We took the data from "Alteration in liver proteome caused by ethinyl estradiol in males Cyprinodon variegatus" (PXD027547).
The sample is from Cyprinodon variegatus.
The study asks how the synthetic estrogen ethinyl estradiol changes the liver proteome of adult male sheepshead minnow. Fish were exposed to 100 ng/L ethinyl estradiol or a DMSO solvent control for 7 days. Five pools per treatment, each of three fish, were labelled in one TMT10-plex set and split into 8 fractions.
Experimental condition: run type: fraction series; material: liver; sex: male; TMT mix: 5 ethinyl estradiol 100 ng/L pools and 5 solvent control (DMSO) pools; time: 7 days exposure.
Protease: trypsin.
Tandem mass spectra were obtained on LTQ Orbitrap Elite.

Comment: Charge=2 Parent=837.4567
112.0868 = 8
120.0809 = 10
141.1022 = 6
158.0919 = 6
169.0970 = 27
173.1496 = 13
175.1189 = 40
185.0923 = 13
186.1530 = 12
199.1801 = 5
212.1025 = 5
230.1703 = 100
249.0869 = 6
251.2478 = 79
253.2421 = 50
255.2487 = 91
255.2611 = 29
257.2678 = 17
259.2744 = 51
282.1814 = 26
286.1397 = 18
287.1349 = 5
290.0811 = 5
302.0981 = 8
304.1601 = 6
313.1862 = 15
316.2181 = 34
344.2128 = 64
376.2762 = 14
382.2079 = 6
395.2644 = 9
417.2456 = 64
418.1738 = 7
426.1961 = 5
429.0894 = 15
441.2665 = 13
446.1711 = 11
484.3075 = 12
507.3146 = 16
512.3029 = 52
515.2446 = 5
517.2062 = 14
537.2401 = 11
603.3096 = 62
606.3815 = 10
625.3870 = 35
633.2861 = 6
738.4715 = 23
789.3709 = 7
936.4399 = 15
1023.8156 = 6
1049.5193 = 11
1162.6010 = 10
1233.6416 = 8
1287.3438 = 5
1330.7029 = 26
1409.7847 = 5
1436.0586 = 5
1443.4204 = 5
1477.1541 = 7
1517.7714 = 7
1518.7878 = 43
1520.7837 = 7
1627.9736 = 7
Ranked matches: {"[TMT6plex]-NPAIIFADADLER": "99%"}
PTMs: a TMT 6/10/11-plex tag on the N-terminus
Molecular formula: C72[13C]4H121N18[15N]O23
Calculated mass: 1672.8987 Da
Bond coverage: 10 of 12
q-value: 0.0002
Taxon: Cyprinodon variegatus
Neutral mass: 1672.899 Da
Stretches of unproven order: A7-D8, A9-D10
Assigned peaks: imm. R-NH3 = 112.0868, imm. F = 120.0809, y1-NH3 = 158.0919, y1 = 175.1189, whole tag = 230.1703, int(PAI) = 282.1814, y2-NH3 = 287.1349, int(DAD) = 302.0981, y2 = 304.1601, a1 = 316.2181, b1 = 344.2128, int(PAII) = 395.2644, y3 = 417.2456, b2 = 441.2665, a3 = 484.3075, b3 = 512.3029, y4-NH3 = 515.2446, y5 = 603.3096, b4 = 625.3870, b5 = 738.4715, y7 = 789.3709, y8 = 936.4399, y9 = 1049.5193, y10 = 1162.6010, y11 = 1233.6416, y12 = 1330.7029